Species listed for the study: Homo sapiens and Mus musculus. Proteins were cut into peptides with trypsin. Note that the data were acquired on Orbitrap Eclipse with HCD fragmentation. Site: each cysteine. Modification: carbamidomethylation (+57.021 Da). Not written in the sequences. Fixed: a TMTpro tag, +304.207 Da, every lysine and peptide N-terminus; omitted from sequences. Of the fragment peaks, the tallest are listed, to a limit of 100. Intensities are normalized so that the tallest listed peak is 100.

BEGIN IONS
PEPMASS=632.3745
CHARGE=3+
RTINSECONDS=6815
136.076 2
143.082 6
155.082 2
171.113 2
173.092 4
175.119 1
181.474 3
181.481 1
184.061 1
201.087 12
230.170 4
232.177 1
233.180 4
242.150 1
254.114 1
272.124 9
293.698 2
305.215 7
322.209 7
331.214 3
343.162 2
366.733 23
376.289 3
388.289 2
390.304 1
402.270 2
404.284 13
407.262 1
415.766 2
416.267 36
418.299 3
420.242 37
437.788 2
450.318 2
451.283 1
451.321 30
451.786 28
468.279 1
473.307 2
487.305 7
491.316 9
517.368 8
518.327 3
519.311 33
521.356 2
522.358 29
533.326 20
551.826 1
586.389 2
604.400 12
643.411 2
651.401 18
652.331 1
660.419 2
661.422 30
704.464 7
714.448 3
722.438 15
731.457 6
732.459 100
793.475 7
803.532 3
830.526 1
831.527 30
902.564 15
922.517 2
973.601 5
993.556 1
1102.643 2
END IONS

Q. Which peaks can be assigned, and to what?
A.
y_1 +K	451.321
y_2 +A	522.358
y_3 +E	651.401
y_4 +A	722.438
y_5 +A	793.475
y_6 +E	922.517
y_7 +A	993.556
b_1 +V	404.284
b_2 +L	517.368
b_3 +S	604.400
b_4 +G	661.422
b_5 +A	732.459
b_6 +V	831.527
b_7 +A	902.564
b_8 +A	973.601
b_9 +E	1102.643
b_3-18	586.389
b_4-18	643.411
b_5-18	714.448
a_1	376.289
a_5	704.464
a_6	803.532
internal AA	143.082
internal AV	171.113
internal AE-28	173.092
internal AE	201.087
internal AVA	242.150
internal AAE-18	254.114
internal AAE	272.124
internal AAEA	343.162
tag ion	305.215

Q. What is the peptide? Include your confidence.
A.
- VLSGAVAAEAAEAK (high)

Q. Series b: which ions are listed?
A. b1, b2, b3, b4, b5, b6, b7, b8 and b9.

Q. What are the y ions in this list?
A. y1, y2, y3, y4, y5, y6 and y7.

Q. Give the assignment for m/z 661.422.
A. The ion observed at m/z 661.422 is b_4. It represents the first 4 residues (VLSG), charge 1+.